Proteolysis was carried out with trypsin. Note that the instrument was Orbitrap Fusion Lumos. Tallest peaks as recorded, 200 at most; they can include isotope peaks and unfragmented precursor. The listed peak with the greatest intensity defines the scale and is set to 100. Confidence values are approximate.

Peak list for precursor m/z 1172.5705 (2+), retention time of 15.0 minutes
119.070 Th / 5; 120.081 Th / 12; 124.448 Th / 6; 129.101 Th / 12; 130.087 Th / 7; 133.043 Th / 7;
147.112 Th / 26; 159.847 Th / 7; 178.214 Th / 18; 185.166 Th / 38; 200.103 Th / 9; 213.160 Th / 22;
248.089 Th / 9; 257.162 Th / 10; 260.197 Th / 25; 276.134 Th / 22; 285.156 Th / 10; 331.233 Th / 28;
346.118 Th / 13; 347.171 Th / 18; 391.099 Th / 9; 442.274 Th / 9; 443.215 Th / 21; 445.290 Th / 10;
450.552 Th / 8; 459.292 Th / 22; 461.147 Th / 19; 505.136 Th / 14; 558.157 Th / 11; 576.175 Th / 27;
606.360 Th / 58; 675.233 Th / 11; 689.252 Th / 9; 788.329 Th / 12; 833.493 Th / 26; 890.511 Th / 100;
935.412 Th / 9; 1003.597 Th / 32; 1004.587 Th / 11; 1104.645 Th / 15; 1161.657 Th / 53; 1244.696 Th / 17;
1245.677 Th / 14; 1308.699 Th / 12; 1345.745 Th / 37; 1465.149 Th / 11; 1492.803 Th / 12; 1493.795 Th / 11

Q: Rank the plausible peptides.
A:
* IVDDC(+57.02)GGAFTM(+15.99)GTIGGGIFQAIK - very strong, 99%

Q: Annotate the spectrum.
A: [(890.511, "y9"), (606.360, "y5"), (1161.657, "y12"), (185.166, "a2"), (1345.745, "y14-64"), (1003.597, "y10"), (331.233, "y3"), (147.112, "y1"), (833.493, "y8"), (260.197, "y2"), (213.160, "b2"), (276.134, "int FQ"), (459.292, "y4"), (443.215, "b4"), (347.171, "int FQA"), (1244.696, "y13-64"), (1104.645, "y11"), (346.118, "int C(+57.02)GGA"), (120.081, "imm(F)"), (1308.699, "y13"), (129.101, "y1-18"), (788.329, "b8"), (285.156, "int IGGG"), (442.274, "y4-17"), (200.103, "int QA"), (133.043, "imm(C(cam))"), (130.087, "y1-17")]

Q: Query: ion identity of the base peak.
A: m/z 890.511 is due to y9, that is, the last 9 residues (GGGIFQAIK), charge 1+.

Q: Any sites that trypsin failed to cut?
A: No, none.